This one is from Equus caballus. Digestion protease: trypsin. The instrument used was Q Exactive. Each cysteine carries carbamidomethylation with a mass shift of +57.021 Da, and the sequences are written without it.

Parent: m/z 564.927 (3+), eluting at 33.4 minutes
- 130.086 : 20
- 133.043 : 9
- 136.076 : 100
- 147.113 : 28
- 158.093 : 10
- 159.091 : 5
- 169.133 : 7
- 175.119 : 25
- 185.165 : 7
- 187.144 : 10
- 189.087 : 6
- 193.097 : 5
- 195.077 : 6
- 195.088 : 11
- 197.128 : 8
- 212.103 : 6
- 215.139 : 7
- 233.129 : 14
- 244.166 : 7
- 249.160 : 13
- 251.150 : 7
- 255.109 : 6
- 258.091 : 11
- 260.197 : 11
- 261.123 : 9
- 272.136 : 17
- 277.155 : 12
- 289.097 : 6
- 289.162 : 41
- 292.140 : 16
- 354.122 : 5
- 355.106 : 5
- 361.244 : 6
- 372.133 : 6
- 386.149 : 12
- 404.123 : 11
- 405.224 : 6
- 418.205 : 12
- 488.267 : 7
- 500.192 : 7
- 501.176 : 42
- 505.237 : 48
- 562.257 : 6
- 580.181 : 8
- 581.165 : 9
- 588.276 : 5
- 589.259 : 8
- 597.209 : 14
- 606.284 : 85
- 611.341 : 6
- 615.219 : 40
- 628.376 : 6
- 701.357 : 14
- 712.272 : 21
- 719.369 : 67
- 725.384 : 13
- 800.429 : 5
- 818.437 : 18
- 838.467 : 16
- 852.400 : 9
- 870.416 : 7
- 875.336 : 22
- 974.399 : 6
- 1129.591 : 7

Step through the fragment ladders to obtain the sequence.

The 3+ precursor at m/z 564.927 corresponds to a neutral mass of 1691.759 Da.

y fragments, read from the C-terminus, starting with one water and one proton (19.018):
y1 175.119: +156.101 = R
y2 289.162: +114.043 = N
y3 418.205: +129.043 = E
y4 505.237: +87.032 = S
y5 606.284: +101.047 = T
y6 719.369: +113.085 = L/I
y7 818.437: +99.068 = V
The gap from the last y ion to the whole peptide (MH+) is 874.33, which corresponds to a gap that this step does not resolve

Reading the b ions from the N-terminus, with a proton (1.007) as the start:
b2 212.103: +211.096 = tentatively N + P, order unknown
b3 372.133: +160.030 = C(+57.02)
b4 500.192: +128.059 = Q
b5 615.219: +115.027 = D
b6 712.272: +97.053 = P
b7 875.336: +163.064 = Y
b8 974.399: +99.063 = V

Partial sequence: <211.096>CQDPYVLTSENR. L is written for L/I.

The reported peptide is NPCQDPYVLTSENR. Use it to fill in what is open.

NP weighs 211.096, for the gap of 211.096.
Its calculated mass is 1691.757 Da, and the precursor gives 1691.759.

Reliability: near certain
Fragment annotation: y1 +R at 175.12, y2 +N at 289.16, y3 +E at 418.21, y4 +S at 505.24, y5 +T at 606.28, y6 +L at 719.37, y7 +V at 818.44, b2 +NP at 212.10, b3 +C at 372.13, b4 +Q at 500.19, b5 +D at 615.22, b6 +P at 712.27, b7 +Y at 875.34, b8 +V at 974.40, y1-NH3 at 158.09, y2-NH3 at 272.14, y5-H2O at 588.28, y5-NH3 at 589.26, y6-H2O at 701.36, y7-H2O at 800.43, b2-NH3 at 195.08, b3-H2O at 354.12, b3-NH3 at 355.11, b5-H2O at 597.21, int(LT-CO) at 187.14, int(TS) at 189.09, int(LT-H2O) at 197.13, int(LT) at 215.14, int(PY-CO) at 233.13, int(PC) at 258.09, int(PY) at 261.12, int(CQ) at 289.10, int(PCQ) at 386.15, int(CQD) at 404.12, int(PCQD) at 501.18, immonium C(cam) at 133.04, immonium Y at 136.08